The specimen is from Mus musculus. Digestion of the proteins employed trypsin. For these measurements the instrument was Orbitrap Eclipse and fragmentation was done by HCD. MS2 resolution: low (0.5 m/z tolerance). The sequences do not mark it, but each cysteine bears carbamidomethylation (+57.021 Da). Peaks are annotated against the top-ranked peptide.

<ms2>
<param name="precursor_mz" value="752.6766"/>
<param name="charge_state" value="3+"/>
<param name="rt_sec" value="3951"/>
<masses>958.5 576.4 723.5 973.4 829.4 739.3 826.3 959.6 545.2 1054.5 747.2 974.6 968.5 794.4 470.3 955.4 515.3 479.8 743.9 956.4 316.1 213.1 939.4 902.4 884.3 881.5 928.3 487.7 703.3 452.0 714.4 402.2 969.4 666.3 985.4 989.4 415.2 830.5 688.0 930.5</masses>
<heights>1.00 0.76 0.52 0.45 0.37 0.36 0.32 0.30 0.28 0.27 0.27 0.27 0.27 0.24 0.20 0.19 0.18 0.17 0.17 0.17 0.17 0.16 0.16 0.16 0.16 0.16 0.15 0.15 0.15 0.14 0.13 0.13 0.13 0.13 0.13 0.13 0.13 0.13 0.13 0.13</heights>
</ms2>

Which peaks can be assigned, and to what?
515.3 y4, 739.3 y6, 826.3 y7, 939.4 y8, 470.3 y8++, 576.4 y10++, 829.4 b7, 415.2 b7++, 958.5 b8, 479.8 b8++, 928.3 b16++, 703.3 b18+++, 930.5 a8, 714.4 b6 or y12++, 794.4 b14-NH3++ or b14-H2O++, 830.5 b7 iso1, 959.6 b8 iso1

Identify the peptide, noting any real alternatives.
LRFPAEDEFPDLSSHNNHM
ID confidence: almost certain
Next best: none close

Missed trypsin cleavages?
1 left uncut: after R2.

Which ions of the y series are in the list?
y4, y6, y7, y8 and y10.

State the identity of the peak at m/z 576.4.
The peak at m/z 576.4 comes from y10++, that is, the last 10 residues (PDLSSHNNHM), charge 2+.